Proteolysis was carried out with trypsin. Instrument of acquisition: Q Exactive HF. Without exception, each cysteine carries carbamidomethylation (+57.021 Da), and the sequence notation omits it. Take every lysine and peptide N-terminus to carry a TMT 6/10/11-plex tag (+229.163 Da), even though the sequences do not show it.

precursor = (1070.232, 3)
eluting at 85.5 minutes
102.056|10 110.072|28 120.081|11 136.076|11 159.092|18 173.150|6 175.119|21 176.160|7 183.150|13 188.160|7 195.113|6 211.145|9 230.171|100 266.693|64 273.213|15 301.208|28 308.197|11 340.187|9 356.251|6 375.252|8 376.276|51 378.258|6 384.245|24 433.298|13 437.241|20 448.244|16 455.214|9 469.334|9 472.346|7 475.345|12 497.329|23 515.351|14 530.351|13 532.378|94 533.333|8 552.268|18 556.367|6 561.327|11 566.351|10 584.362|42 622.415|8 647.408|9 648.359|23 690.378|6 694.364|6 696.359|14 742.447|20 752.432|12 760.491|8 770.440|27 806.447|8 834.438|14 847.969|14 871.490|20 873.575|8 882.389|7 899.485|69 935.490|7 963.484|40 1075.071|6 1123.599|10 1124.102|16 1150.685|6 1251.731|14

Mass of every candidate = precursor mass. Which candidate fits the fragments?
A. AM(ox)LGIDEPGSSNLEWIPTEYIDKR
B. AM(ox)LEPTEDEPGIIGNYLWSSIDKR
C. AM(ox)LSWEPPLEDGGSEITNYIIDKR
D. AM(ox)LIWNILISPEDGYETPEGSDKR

AM(ox)LSWEPPLEDGGSEITNYIIDKR, candidate C. Matching b and y ions: 8 for A, 9 for B, 17 for C and 7 for D.

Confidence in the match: near certain, 99%
Identified fragments:
230.17: tag ion
532.38: y2
899.49: b6-CH4SO
266.69: y2++
584.36: b4-CH4SO
963.48: b6
301.21: b1
770.44: b5-CH4SO
384.25: b2-CH4SO
648.36: b4
497.33: b3-CH4SO
175.12: y1
437.24: internal EPPL
552.27: internal PPLED
159.09: Imm-W
448.24: b2
1124.10: y18++ isotope
273.21: a1
515.35: y2-NH3
834.44: b5
1251.73: y8
847.97: y13++
308.20: internal PPL
561.33: b3
136.08: Imm-Y
1123.60: y18++
102.06: Imm-E
647.41: y3
340.19: internal PLE
455.21: internal PLED
873.58: y5
760.49: y4
533.33: a3
806.45: a5
935.49: a6
1150.69: y7
1075.07: y17++